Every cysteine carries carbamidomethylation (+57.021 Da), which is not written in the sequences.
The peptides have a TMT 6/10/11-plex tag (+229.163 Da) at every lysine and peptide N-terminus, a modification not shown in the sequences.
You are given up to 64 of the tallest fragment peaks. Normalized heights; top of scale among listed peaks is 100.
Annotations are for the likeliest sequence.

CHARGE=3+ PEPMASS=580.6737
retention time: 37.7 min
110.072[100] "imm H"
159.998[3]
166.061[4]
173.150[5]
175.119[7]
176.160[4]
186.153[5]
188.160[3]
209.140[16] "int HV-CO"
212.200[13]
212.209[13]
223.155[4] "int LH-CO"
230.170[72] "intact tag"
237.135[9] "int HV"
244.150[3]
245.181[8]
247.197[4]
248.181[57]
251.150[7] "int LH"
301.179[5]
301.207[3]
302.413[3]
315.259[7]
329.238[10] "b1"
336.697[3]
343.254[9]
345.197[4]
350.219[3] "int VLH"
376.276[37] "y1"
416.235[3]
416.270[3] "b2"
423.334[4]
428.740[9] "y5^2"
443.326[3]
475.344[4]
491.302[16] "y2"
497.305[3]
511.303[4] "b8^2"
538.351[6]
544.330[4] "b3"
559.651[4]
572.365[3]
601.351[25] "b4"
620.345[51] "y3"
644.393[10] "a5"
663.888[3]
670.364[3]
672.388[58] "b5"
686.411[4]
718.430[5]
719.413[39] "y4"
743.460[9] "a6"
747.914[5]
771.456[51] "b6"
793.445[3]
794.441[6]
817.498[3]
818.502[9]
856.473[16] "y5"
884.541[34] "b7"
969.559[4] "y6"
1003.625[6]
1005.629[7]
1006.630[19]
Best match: VSQGAVLHVEDK
Certainty: 0.99
PTMs: only the fixed ones
Intensity explained: 69%
Neutral mass: 1738.999 Da
Stretches of unproven order: none

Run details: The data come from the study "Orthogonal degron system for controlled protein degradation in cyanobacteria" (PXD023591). The sample under study is from Synechococcus elongatus PCC 7942 = FACHB-805. The study installs and optimizes an orthogonal degron system for inducible, controlled protein degradation in the cyanobacterium Synechococcus elongatus PCC 7942. Proteome-wide effects were assessed by TMT-labelled quantitative proteomics comparing uninduced cultures with cultures induced for 2 h and 4 h, three replicates each, all multiplexed in one run. Recorded for this sample: strain: PCC 7942; method: TMT labelling, nanoLC-MS/MS Q Exactive HF-X, HCD DDA; mixed conditions: uninduced, 2 h induced, 4 h induced degron system (3 replicates each). Digestion of the proteins employed trypsin.